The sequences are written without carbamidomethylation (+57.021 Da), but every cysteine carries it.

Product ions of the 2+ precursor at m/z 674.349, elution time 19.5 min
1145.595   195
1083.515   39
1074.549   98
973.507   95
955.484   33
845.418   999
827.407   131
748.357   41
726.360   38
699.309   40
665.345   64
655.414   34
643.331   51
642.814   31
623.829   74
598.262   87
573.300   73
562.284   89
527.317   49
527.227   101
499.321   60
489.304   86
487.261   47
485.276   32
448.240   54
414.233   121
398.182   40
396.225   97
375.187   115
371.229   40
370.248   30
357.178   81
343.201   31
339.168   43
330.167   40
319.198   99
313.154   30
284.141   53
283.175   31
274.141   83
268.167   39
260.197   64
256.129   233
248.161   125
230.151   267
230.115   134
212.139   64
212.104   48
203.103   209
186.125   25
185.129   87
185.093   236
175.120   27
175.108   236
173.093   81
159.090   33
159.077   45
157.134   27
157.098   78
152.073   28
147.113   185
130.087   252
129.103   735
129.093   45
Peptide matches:
  TTATKPWNEATK (prob. 99%)
Mods: none
Chemical formula: C59H94N16O20
Monoisotopic mass: 1346.6830 Da
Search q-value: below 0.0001
Protein match: Uncharacterized protein (FUG_LOCUS257747, A0A2H3G442)
Species: Gibberella zeae
Order not shown by the fragments: none
Interpreted peaks: [(129.103, "y1-H2O"), (130.087, "y1-NH3"), (147.113, "y1"), (159.090, "immonium W"), (173.093, "int(TA)"), (175.108, "a2"), (185.093, "b2-H2O"), (203.103, "b2"), (230.151, "y2-H2O"), (248.161, "y2"), (256.129, "b3-H2O"), (274.141, "b3"), (284.141, "int(PW)"), (319.198, "y3"), (357.178, "b4-H2O"), (375.187, "b4"), (398.182, "int(PWN)"), (448.240, "y4"), (485.276, "b5-H2O"), (487.261, "y8++"), (527.227, "int(PWNE)"), (562.284, "y5"), (573.300, "y10++"), (598.262, "int(PWNEA)"), (623.829, "y11++"), (665.345, "p-H2O++"), (699.309, "int(PWNEAT)"), (748.357, "y6"), (827.407, "y7-H2O"), (845.418, "y7"), (973.507, "y8"), (1074.549, "y9"), (1083.515, "b10-NH3"), (1145.595, "y10")]

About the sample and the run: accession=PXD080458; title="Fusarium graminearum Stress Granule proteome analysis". Sample organism: Fusarium graminearum. Recorded for this sample: extract: stress granule-enriched fraction. Protease: trypsin. The spectra were recorded on Q Exactive.